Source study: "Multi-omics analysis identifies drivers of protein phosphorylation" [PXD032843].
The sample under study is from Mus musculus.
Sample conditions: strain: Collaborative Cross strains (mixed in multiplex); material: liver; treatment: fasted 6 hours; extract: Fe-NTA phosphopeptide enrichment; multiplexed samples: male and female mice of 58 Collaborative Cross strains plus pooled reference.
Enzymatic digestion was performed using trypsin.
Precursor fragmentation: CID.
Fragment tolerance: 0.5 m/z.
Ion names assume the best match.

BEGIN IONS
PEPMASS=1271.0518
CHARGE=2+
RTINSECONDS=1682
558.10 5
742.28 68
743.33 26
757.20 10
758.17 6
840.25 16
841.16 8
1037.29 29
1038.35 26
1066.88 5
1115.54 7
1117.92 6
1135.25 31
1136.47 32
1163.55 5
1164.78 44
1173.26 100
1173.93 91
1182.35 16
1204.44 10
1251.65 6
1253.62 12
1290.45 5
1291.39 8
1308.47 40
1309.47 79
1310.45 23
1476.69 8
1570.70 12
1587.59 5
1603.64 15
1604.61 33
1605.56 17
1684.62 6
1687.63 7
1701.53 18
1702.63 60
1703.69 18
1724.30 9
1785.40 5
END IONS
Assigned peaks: b4 (558.10), b6-98 (742.28), b6-98 M+1 (743.33), y8 (757.20), y8 M+1 (758.17), b6 (840.25), b6 M+1 (841.16), b9-98 (1135.25), y14-18 (1290.45), y14-17 (1291.39), y14 (1308.47), y16-17 (1587.59), y17-98 (1603.64), y16 (1604.61), y16 M+1 (1605.56), y17-17 (1684.62), y17 (1701.53)
Assignment: [TMT6plex]-ASVAS[Phospho]DPES[Phospho]PPGGNEPAAASGQR (uncertain, 60%); or [TMT6plex]-AS[Phospho]VASDPES[Phospho]PPGGNEPAAASGQR (outside chance, 25%)
Too few site-determining ions to place the modification firmly.
Precursor neutral mass: 2540.089 Da